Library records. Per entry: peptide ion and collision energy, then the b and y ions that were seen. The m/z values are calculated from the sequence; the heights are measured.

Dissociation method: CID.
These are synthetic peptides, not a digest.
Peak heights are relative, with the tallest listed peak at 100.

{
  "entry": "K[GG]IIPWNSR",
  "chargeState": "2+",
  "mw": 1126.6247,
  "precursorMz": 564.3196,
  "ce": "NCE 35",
  "mz": [659.326,469.313,772.410,356.229,376.194,262.151,752.445,866.488,885.494],
  "abundance": [100,70,34,13,2,1,1,1,1],
  "assignment": ["y5","b3","y6","b2","y3","y2","b5","b6","y7"]
}

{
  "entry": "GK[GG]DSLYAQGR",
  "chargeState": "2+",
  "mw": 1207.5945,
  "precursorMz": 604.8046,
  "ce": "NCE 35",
  "mz": [909.442,594.299,431.236,794.416,778.373,360.199,415.194,977.469,576.294,707.383,849.410,232.140,300.167,615.310,502.226,517.749,489.238,1034.490,175.119,397.711],
  "abundance": [100,83,71,61,47,32,32,31,29,29,25,24,24,24,13,7,3,3,1,1],
  "assignment": ["y8","y5","y4","y7","b6","y3","b3","b8","y9++","y6","b7","y2","b2","b5","b4","b9++","b8++","b9","y1","y7++"]
}

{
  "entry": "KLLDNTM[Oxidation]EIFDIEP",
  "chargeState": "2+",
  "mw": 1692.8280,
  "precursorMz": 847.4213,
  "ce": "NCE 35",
  "mz": [789.890,725.368,1449.729,668.826,733.377,1074.550,1221.618,1336.645,1578.772,832.423,961.466,358.197,470.297,620.293,685.388,1224.545,584.340,611.313],
  "abundance": [100,24,22,20,16,11,8,5,4,3,3,2,2,2,2,2,1,1],
  "assignment": ["b13++","b12++","b12","b11++","y6","b9","b10","b11","b13","b7","b8","y3","b4","y5","b6","y10","b5","b10++"]
}

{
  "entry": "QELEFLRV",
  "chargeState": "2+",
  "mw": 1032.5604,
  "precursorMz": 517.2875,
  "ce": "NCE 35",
  "mz": [500.235,534.340,458.748,387.271,274.187,663.382,453.258,388.737,776.466,371.193,647.304,258.108,332.195,760.388,905.509],
  "abundance": [100,74,66,36,35,26,19,18,18,15,9,5,4,3,2],
  "assignment": ["b4","y4","b7++","y3","y2","y5","y7++","y6++","y6","b3","b5","b2","y5++","b6","y7"]
}

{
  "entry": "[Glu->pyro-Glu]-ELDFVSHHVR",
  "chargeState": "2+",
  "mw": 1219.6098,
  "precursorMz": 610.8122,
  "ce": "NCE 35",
  "mz": [635.337,441.241,411.246,548.305,487.219,734.406,1046.505,586.287,947.437,274.187,367.706,498.754,810.378,340.150,318.172,673.319,175.119,225.123,523.756,881.474,996.501],
  "abundance": [100,47,34,31,28,23,16,13,13,12,11,10,8,7,6,5,4,2,2,2,1],
  "assignment": ["y5","y7++","y3","y4","b4","y6","b9","b5","b8","y2","y6++","y8++","b7","b3","y5++","b6","y1","b2","b9++","y7","y8"]
}

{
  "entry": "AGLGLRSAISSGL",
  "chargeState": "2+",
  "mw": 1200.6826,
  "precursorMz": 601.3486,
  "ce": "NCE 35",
  "mz": [839.510,363.187,926.542,726.426,535.801,476.271,1013.574,276.155,790.442,507.291,568.357,537.319,189.123,960.547,565.830,1070.595,363.716,634.341,412.255,463.775,655.389,903.526,242.150,420.259,480.777,547.309,299.171,328.198,452.267],
  "abundance": [100,33,26,21,18,13,10,9,9,8,8,7,6,6,5,5,4,4,3,3,3,3,2,2,2,2,1,1,1],
  "assignment": ["b9","y4","b10","b8","b12++","y5","b11","y3","y8","b11++","b6","y11++","y2","y10","y12++","b12","b8++","y7","b5","b10++","b7","y9","b3","b9++","y10++","y6","b4","b7++","y9++"]
}

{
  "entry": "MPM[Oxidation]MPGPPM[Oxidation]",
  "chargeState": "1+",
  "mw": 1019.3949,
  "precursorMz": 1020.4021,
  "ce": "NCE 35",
  "mz": [514.233,360.159,645.273,792.309,661.251,855.356,889.362,507.176,758.303,417.180,604.229,376.136],
  "abundance": [100,27,11,10,9,8,5,4,4,3,2,1],
  "assignment": ["y5","y3","y6","y7","b6","b8","y8","b4","b7","y4","b5","b3"]
}

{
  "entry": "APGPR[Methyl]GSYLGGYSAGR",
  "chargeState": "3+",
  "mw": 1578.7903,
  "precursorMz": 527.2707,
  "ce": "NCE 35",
  "mz": [667.316,457.248,390.210,485.759,610.294,595.801,514.270,553.273,706.357,800.405,303.178,913.489,472.235,400.706,639.317,277.140,515.751,334.162,780.400,754.884,232.140,674.836,970.510,1027.532,637.342,677.847,703.347,493.288],
  "abundance": [100,82,55,40,37,28,23,21,20,14,13,13,12,10,9,8,7,6,6,5,4,4,4,4,2,2,2,1],
  "assignment": ["y7","b9++","y4","b10++","y6","b12++","b11++","y5","y14++","b8","y3","b9","y9++","b8++","b13++","y5++","y10++","y7++","y8","y15++","y2","b14++","b10","b11","b7","y13++","b15++","b5"]
}

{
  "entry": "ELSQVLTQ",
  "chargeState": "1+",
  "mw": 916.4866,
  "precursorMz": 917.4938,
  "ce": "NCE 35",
  "mz": [771.425,670.377,557.293,675.367,460.277,588.335,458.225,361.208],
  "abundance": [100,91,62,17,13,10,8,5],
  "assignment": ["b7","b6","b5","y6","y4","y5","b4","y3"]
}